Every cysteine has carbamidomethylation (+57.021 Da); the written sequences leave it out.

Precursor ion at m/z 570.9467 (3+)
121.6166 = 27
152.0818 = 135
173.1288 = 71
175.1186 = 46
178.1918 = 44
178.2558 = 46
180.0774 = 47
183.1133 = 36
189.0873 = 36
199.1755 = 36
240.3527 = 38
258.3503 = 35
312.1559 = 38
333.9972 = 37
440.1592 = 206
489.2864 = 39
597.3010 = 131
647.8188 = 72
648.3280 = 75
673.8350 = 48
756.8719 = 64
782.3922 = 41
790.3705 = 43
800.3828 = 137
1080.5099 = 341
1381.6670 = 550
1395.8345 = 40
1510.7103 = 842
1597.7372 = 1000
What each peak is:
mz,ion
175.12,y1
489.29,y4
1080.51,y10
597.30,y11^2
647.82,y12^2
1381.67,y13
1510.71,y14
1597.74,y15
790.37,y15-H2O^2
183.11,b2-H2O
312.16,b3-H2O
173.13,a2
189.09,internal ST
Candidates, best first:
* LSESTLSSQSSDASRR (confidence 0.99)
Modified residues: none
Calculated monoisotopic mass: 1709.8180 Da
Precursor mass error: +0.1 ppm
Share of listed intensity explained: 75%
Bonds covered: 8 of 15
Protein: UBX domain-containing protein 6 isoform X1 (LOC113499144, A0A7E5W434)
Species: Trichoplusia ni

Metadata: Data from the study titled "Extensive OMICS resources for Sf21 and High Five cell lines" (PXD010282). Species listed for the study: Spodoptera frugiperda and Trichoplusia ni. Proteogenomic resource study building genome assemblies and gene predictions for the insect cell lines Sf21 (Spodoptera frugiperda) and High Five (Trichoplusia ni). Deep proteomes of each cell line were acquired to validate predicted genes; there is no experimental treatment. The sample: strain: High Five; material: cells; extract: tryptic peptides, high pH reversed-phase prefractionated; method: MaxQuant Andromeda peak list, HCD FTMS. Digestion: trypsin. The software merged each recognised isotope cluster into one peak at charge 1.